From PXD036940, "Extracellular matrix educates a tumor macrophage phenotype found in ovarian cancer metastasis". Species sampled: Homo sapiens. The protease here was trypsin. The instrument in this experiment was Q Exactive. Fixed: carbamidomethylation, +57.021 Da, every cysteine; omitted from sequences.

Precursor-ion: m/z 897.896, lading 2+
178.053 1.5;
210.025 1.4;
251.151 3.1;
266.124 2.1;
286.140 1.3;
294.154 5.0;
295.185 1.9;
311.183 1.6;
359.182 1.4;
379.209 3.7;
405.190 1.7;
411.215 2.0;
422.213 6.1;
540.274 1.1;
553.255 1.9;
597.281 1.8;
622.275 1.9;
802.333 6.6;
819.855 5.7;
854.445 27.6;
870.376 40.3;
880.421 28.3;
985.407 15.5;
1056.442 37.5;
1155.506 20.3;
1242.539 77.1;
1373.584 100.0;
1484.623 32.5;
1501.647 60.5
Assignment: (carb)-LHQMSVADSGEYVCR (confidence 0.85) / something unlisted (confidence 0.15)
Modifications: carbamylation on the N-terminus; Molecular formula: C73H115N23O26S2; Calculated monoisotopic mass: 1793.7825 Da; Share of listed intensity explained: 85%; Backbone bonds with an ion: 9 of 14; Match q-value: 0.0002; Protein match: Basement membrane-specific heparan sulfate proteoglycan core protein (HSPG2, P98160); Protein's organism: Homo sapiens; Observed mass: 1793.777 Da; Order not shown by the fragments: S9-E11, Y12-R15
Assignments:
m/z 266.124: internal HQ
m/z 286.140: internal VAD
m/z 294.154: b2
m/z 405.190: b3-NH3
m/z 422.213: b3
m/z 553.255: b4
m/z 597.281: y4
m/z 622.275: b5-H2O
m/z 802.333: b14-NH3^2+
m/z 819.855: y14^2+
m/z 870.376: y7
m/z 985.407: y8
m/z 1056.442: y9
m/z 1155.506: y10
m/z 1242.539: y11
m/z 1373.584: y12
m/z 1484.623: y13-NH3
m/z 1501.647: y13